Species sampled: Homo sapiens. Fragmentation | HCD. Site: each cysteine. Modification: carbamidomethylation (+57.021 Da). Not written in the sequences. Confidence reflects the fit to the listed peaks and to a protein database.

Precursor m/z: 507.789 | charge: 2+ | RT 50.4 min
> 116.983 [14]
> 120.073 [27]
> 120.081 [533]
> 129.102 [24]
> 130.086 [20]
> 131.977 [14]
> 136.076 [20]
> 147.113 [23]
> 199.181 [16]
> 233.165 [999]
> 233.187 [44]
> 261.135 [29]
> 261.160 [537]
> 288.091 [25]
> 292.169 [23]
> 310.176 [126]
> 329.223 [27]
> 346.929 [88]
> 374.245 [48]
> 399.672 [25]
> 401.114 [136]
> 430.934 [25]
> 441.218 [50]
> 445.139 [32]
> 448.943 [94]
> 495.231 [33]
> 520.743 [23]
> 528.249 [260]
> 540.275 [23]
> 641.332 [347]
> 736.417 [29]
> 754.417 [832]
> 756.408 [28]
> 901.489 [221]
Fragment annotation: 120.08 imm. F, 129.10 y1-H2O, 130.09 y1-NH3, 136.08 imm. Y, 147.11 y1, 233.17 a2, 261.16 b2, 310.18 y2, 374.25 b3, 441.22 y3, 495.23 int ISMY, 528.25 y4, 641.33 y5, 754.42 y6, 901.49 y7
Plausible peptides:
- IFIISMYK, 99%
Modifications: none
Elemental formula: C50H79N9O11S
Theoretical neutral mass: 1013.5620 Da
Intensity explained: 85%
Neutral mass: 1013.563 Da
Order not fixed by the main ion series: none